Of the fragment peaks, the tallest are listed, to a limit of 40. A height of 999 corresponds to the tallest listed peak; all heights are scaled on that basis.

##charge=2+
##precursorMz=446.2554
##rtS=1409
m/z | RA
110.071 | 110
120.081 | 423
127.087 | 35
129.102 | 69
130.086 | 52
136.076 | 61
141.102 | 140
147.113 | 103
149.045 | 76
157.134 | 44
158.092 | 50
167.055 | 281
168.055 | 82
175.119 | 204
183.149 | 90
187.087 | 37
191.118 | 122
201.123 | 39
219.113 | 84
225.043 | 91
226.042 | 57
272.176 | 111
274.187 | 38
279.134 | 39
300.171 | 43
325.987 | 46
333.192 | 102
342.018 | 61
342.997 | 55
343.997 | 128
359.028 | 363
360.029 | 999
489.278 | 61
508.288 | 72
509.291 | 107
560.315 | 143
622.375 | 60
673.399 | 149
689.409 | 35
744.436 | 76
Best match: FALANTVR - 99%
Mass error: -1.3 ppm
Share of listed intensity explained: 27%
Cleavages seen: 6 of 7
Protein: Alpha-1,4 glucan phosphorylase (O3P69_009645, A0AAW0SUC6)
Protein's organism: Scylla paramamosain
Order not fixed by the main ion series: N5-T6
Identified fragments:
- y1, 175.119
- y2, 274.187
- y4, 489.278
- y5, 560.315
- y6, 673.399
- y7, 744.436
- b2, 219.113
- y1-NH3, 158.092
- a2, 191.118
- immonium F, 120.081

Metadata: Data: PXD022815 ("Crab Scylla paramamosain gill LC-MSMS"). Organism(s): Scylla paramamosain. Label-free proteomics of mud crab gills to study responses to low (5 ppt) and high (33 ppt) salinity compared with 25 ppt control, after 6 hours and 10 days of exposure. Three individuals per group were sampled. Gill proteins extracted with 8 M urea and sonication, cleaned up, separated by SDS-PAGE in five fractions, in-gel trypsin digestion, fractions pooled; C18 nanoLC with 194 min gradient on Orbitrap Fusion Lumos, DDA HCD; MaxQuant LFQ. Protease used: trypsin. Mass spectrometer Orbitrap Fusion Lumos, fragmentation HCD.